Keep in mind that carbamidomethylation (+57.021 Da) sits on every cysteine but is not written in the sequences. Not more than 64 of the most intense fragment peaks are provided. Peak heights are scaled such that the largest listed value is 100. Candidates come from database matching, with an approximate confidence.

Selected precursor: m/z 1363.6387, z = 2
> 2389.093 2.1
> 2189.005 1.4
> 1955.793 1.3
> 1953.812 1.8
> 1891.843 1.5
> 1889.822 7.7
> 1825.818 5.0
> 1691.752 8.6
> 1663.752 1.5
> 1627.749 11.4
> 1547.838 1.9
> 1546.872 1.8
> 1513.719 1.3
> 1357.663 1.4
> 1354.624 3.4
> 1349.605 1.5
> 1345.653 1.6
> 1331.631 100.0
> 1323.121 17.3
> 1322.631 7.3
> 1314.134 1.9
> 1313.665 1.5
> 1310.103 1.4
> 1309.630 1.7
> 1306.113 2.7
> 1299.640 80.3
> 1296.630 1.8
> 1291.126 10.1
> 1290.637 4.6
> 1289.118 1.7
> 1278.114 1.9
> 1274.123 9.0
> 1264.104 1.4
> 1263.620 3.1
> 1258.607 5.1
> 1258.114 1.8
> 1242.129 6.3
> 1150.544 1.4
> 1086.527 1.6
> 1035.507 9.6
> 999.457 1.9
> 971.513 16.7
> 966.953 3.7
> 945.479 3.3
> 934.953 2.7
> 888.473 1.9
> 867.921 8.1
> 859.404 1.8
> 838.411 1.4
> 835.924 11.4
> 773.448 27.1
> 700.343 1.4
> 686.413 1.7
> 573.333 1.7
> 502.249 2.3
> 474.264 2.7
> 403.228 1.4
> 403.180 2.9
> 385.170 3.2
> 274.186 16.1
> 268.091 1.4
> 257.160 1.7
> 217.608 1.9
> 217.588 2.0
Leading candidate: DTSVVVEM[+15.9949]DNSRNLDM[+15.9949]DSIVAEVR
Assignment confidence: 0.99
Elemental formula: C109H184N32O45S2
Monoisotopic mass: 2725.2535 Da
Precursor mass error: +3.4 ppm
Protein match: Keratin 4 (krt4, F1QK60)
Species: Danio rerio
Observed mass: 2725.263 Da
Peak annotations:
> 2389.093 2.1 ?
> 2189.005 1.4 b20-CH4SO
> 1955.793 1.3 ?
> 1953.812 1.8 b17
> 1891.843 1.5 ?
> 1889.822 7.7 b17-CH4SO
> 1825.818 5.0 ?
> 1691.752 8.6 b15
> 1663.752 1.5 a15
> 1627.749 11.4 b15-CH4SO
> 1547.838 1.9 ?
> 1546.872 1.8 ?
> 1513.719 1.3 ?
> 1357.663 1.4 ?
> 1354.624 3.4 parent-H2O(2+)
> 1349.605 1.5 b12
> 1345.653 1.6 ?
> 1331.631 100.0 parent-CH4SO(2+)
> 1323.121 17.3 ?
> 1322.631 7.3 ?
> 1314.134 1.9 ?
> 1313.665 1.5 y12-CH4SO
> 1310.103 1.4 ?
> 1309.630 1.7 ?
> 1306.113 2.7 y23(2+)
> 1299.640 80.3 ?
> 1296.630 1.8 ?
> 1291.126 10.1 ?
> 1290.637 4.6 ?
> 1289.118 1.7 ?
> 1278.114 1.9 ?
> 1274.123 9.0 y23-CH4SO(2+)
> 1264.104 1.4 ?
> 1263.620 3.1 y11
> 1258.607 5.1 ?
> 1258.114 1.8 ?
> 1242.129 6.3 ?
> 1150.544 1.4 y10
> 1086.527 1.6 ?
> 1035.507 9.6 y9
> 999.457 1.9 ?
> 971.513 16.7 y9-CH4SO
> 966.953 3.7 ?
> 945.479 3.3 ?
> 934.953 2.7 ?
> 888.473 1.9 y8
> 867.921 8.1 y15(2+)
> 859.404 1.8 y15-NH3(2+)
> 838.411 1.4 ?
> 835.924 11.4 y15-CH4SO(2+)
> 773.448 27.1 y7
> 700.343 1.4 ?
> 686.413 1.7 y6
> 573.333 1.7 y5
> 502.249 2.3 b5
> 474.264 2.7 y4
> 403.228 1.4 y3
> 403.180 2.9 b4
> 385.170 3.2 b4-H2O
> 274.186 16.1 y2
> 268.091 1.4 ?
> 257.160 1.7 y2-NH3
> 217.608 1.9 ?
> 217.588 2.0 ?

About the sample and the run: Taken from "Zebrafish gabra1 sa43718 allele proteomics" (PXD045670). The sample was taken from Danio rerio. Sample details: material: whole brain homogenate. Digestion: trypsin. Acquisition instrument: Q Exactive.